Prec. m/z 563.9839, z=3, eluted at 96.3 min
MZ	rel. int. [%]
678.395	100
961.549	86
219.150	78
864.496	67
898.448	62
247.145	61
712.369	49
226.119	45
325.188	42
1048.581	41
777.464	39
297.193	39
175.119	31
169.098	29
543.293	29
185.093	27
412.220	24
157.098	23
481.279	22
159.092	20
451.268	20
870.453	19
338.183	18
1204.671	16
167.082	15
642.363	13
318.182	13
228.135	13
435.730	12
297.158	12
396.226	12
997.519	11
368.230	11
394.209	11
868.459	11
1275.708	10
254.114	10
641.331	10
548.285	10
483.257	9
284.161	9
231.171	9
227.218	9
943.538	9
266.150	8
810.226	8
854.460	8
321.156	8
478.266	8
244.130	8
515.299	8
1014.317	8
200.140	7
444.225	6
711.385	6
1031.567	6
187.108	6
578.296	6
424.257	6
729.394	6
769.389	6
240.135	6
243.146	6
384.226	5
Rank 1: VFAPAGVSPSVLNLYR 99%
Molecular formula: C79H124N20O21
Calculated monoisotopic mass: 1688.9250 Da
Mass error: +2.9 ppm
Bonds covered: 13 of 15
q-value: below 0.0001
From protein: Vitellogenin 2 (vtg2, Q1MTC4)
Position in protein: 119-134
Species: Danio rerio
Order not shown by the fragments: V1-F2, L12-N13
Assignments: [(157.10, "int GV"), (167.08, "int SP-H2O"), (169.10, "int AP"), (175.12, "y(1)"), (185.09, "int SP"), (187.11, "int VS"), (200.14, "int LN-CO"), (219.15, "a(2)"), (226.12, "int PAG"), (228.14, "int LN"), (240.14, "int APA"), (244.13, "int GVS"), (247.15, "b(2)"), (266.15, "int VSP-H2O"), (284.16, "int VSP"), (297.16, "int APAG"), (318.18, "b(3)"), (321.16, "y(2)-NH3"), (325.19, "int PAGV"), (338.18, "y(2)"), (412.22, "int PAGVS"), (451.27, "y(3)"), (481.28, "y(8)^2"), (515.30, "a(6)"), (543.29, "b(6)"), (548.29, "y(4)-NH3"), (642.36, "b(7)"), (678.40, "y(5)"), (711.39, "b(8)-H2O"), (729.39, "b(8)"), (777.46, "y(6)"), (864.50, "y(7)"), (943.54, "y(8)-H2O"), (961.55, "y(8)"), (1048.58, "y(9)"), (1204.67, "y(11)"), (1275.71, "y(12)")]

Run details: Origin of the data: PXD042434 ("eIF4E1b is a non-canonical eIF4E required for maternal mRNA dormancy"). The biological source of the sample is Danio rerio. Proteolysis: trypsin. The peptide ions were fragmented by HCD.